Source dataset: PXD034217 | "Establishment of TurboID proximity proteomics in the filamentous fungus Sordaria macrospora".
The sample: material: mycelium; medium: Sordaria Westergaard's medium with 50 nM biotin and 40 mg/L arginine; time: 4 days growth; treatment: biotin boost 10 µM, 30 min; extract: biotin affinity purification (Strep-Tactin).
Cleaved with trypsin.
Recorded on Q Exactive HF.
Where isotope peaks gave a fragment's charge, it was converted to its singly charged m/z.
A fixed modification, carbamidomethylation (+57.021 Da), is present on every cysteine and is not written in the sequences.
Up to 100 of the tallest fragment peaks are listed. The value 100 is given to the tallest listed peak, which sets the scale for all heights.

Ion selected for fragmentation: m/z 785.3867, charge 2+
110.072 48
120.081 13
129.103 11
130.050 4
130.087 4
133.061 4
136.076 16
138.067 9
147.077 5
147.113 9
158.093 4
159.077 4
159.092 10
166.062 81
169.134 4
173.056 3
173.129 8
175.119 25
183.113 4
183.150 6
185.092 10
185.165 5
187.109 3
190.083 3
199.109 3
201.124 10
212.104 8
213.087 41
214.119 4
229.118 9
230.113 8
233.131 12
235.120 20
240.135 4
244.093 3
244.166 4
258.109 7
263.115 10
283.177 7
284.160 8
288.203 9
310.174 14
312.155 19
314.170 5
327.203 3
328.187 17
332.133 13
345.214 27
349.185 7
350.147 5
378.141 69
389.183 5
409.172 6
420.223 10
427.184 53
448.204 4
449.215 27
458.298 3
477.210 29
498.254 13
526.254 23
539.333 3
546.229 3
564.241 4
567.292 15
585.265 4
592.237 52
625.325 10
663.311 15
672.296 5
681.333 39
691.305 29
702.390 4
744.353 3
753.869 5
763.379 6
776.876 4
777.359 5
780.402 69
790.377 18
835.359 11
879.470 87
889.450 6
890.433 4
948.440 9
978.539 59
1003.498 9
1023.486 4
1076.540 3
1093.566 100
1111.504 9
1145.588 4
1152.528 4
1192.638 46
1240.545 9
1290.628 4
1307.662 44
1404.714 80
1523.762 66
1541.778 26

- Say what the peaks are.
  175.119  y1 +R
349.185  y3 +SS
420.223  y4 +A
567.292  y5 +F
681.333  y6 +N
780.402  y7 +V
879.470  y8 +V
978.539  y9 +V
1093.566  y10 +D
1192.638  y11 +V
1307.662  y12 +D
1404.714  y13 +P
166.062  b1 +[Formyl]-H
263.115  b2 +P
378.141  b3 +D
477.210  b4 +V
592.237  b5 +D
691.305  b6 +V
790.377  b7 +V
889.450  b8 +V
158.093  y1-NH3
763.379  y7-NH3
1076.540  y10-NH3
138.067  a1
235.120  a2
350.147  a3
449.215  a4
564.241  a5
663.311  a6
776.876  precursor-NH3++
159.077  int(AS)
185.092  int(PD-CO)
213.087  int(PD)
214.119  int(VN)
312.155  int(PDV)
314.170  int(VDV)
427.184  int(PDVD)
526.254  int(PDVDV)
625.325  int(PDVDVV)
110.072  Imm-H
120.081  Imm-F

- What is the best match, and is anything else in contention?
  [Formyl]-HPDVDVVVNFASSR (fairly confident, 90%)